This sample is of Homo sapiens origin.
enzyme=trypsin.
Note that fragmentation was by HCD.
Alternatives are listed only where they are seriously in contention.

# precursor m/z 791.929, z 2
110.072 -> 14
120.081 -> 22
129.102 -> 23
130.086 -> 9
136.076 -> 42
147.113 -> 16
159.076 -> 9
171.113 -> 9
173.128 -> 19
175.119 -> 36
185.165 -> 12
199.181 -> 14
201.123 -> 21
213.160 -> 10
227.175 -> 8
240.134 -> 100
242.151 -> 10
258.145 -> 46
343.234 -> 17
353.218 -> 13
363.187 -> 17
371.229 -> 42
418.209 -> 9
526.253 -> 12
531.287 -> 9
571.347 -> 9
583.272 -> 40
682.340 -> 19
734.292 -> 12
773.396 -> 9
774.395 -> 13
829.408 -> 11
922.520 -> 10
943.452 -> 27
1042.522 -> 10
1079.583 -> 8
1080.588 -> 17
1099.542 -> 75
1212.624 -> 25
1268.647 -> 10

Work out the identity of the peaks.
[(120.081, "F immonium"), (129.102, "y1-H2O"), (130.086, "y1-NH3"), (136.076, "Y immonium"), (147.113, "y1"), (159.076, "b2"), (171.113, "int(IG)"), (173.128, "int(TV-CO)"), (185.165, "int(VL-CO)"), (199.181, "int(LI-CO)"), (201.123, "int(TV)"), (213.160, "int(VL)"), (227.175, "int(LI)"), (240.134, "b3-H2O"), (258.145, "b3"), (343.234, "a4"), (353.218, "b4-H2O"), (363.187, "y3"), (371.229, "b4"), (418.209, "int(GVNF)"), (526.253, "y4"), (583.272, "y5"), (682.340, "y6"), (829.408, "y7"), (943.452, "y8"), (1042.522, "y9"), (1099.542, "y10"), (1212.624, "y11")]

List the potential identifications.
{"GTVLIGVNFVGYSEK": "99%"}

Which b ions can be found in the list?
b2, b3 and b4.